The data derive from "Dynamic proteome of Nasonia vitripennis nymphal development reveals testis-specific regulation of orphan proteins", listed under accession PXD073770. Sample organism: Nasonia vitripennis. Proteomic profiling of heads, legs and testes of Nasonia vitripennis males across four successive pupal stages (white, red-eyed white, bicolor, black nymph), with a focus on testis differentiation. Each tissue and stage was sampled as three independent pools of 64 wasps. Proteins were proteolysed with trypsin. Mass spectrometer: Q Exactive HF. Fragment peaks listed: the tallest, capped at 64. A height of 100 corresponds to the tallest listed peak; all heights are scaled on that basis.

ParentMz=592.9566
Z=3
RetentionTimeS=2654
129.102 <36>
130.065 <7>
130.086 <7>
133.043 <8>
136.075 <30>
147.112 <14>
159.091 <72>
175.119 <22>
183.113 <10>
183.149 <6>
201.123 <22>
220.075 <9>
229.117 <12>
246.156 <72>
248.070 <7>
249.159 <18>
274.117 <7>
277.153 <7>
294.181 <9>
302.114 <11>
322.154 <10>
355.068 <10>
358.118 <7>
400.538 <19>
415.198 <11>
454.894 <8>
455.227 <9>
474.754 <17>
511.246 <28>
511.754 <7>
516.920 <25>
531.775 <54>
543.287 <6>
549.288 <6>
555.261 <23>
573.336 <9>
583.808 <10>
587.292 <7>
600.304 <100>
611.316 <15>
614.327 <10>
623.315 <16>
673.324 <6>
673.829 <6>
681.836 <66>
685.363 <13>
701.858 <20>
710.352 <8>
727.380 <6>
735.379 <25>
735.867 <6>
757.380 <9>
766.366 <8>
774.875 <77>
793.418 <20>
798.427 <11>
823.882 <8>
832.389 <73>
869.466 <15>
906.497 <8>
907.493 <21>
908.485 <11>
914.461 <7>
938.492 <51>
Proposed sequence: IDWYHNGRPFATGSR - 99%
Modifications: none; Molecular formula: C80H113N25O22; Intensity explained: 55%; Backbone bonds with an ion: 8 of 14; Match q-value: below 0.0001; Neutral mass: 1775.848 Da; Residues whose order the peaks leave open: G7-R8, P9-S14
Peak labels:
y11 2+ 600.30
y13 2+ 774.88
y14 2+ 832.39
imm(W) 159.09
y12 2+ 681.84
y10 2+ 531.78
imm(Y) 136.08
y13 3+ 516.92
y7 735.38
y14 3+ 555.26
a2 201.12
y1 175.12
y9 2+ 474.75
b2 229.12
internal DW 302.11
b3 415.20
y12 3+ 13C 455.23
y14-NH3 2+ 823.88
y12 3+ 454.89
y13-NH3 2+ 766.37
internal DW-CO 274.12
y12-NH3 2+ 13C 673.83
y12-NH3 2+ 673.32